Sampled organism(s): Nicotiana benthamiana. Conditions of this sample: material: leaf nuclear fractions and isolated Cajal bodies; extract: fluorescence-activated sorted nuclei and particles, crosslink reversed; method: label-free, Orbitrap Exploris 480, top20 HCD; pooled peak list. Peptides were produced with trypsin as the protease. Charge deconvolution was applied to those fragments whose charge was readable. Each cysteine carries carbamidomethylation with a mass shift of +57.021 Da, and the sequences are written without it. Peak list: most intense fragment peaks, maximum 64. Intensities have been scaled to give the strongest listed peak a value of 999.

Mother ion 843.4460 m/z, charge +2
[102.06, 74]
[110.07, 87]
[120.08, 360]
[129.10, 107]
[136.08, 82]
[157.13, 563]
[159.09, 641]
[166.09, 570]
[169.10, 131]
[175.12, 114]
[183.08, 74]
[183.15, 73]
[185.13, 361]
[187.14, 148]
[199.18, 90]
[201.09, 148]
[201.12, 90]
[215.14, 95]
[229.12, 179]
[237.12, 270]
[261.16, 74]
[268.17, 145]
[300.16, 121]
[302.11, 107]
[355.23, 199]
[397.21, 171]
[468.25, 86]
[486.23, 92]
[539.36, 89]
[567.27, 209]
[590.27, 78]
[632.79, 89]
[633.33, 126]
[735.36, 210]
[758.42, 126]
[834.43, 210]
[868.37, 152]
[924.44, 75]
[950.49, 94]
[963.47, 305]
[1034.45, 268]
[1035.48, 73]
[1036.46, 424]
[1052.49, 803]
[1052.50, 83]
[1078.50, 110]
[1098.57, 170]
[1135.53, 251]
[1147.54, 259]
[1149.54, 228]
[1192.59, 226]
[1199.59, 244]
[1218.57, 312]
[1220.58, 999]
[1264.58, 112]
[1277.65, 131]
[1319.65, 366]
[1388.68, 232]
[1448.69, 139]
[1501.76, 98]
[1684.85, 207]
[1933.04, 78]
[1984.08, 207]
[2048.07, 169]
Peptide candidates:
1) ALLGIAITDIDHYDR	high, 99%
PTMs: none; Formula: C75H120N20O24; Theoretical neutral mass: 1684.8784 Da; Mass error: -0.6 ppm; Matched intensity: 21%; Bond coverage: 8 of 14; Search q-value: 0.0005
Peaks accounted for: 110.07: imm(H), 136.08: imm(Y), 157.13: a2, 175.12: y1, 185.13: b2, 355.23: b4, 539.36: b6, 590.27: y4, 1034.45: y8, 1147.54: y9, 1218.57: y10, 1388.68: y12, 1501.76: y13